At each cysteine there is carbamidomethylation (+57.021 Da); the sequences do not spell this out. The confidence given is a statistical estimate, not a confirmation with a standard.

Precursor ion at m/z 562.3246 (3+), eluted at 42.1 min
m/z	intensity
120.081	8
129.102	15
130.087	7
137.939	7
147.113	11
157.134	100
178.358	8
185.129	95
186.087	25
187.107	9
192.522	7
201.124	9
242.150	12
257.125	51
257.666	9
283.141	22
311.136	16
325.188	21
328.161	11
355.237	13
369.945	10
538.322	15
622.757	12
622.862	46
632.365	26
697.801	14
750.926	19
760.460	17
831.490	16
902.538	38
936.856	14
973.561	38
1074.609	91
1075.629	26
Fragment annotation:
129.10 → y1-H2O+
130.09 → y1-NH3+
147.11 → y1+
157.13 → a2+
185.13 → b2+
186.09 → int. AN
201.12 → int. VT
242.15 → int. AAV
257.13 → int. AAN
328.16 → int. AANA
622.86 → y13++
632.37 → y6+
750.93 → y16++
760.46 → y7+
831.49 → y8+
902.54 → y9+
973.56 → y10+
1074.61 → y11+
Match: LAANAAVTAAAKGVLSEK (near certain)
PTMs: none
Molecular formula: C73H129N21O24
Precursor error: +0.0 ppm
Protein match: Receptor expression-enhancing protein 2 (REEP2, Q9BRK0)
Protein's organism: Homo sapiens
Order not fixed by the main ion series: L1-A2, A3-A5, A6-V7, G13-E17

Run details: Origin (species): Homo sapiens. MS/MS fragmentation: HCD.